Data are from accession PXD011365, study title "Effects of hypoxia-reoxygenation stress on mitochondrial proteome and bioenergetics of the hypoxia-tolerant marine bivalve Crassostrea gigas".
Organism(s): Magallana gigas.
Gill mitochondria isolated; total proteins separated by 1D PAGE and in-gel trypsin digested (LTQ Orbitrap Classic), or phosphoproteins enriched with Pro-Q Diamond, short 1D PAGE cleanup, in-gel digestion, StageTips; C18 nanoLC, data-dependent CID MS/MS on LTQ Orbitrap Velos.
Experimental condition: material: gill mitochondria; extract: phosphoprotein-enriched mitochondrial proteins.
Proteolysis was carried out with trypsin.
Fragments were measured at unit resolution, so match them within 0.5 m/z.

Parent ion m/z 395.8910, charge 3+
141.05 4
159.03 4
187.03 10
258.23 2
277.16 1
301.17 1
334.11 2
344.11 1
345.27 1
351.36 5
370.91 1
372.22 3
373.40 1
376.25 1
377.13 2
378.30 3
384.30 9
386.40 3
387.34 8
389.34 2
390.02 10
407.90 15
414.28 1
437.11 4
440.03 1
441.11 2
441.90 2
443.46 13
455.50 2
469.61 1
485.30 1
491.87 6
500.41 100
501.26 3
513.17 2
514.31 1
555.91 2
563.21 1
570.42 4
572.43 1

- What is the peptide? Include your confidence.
  GENALADVIKR (secure)

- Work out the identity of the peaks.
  {"159.03": "a2", "187.03": "b2", "258.23": "y4++", "351.36": "y6++", "372.22": "b4", "390.02": "precursor-H2O+++", "407.90": "y7++", "443.46": "y8++", "500.41": "y9++"}

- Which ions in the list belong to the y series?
  y4, y6, y7, y8 and y9.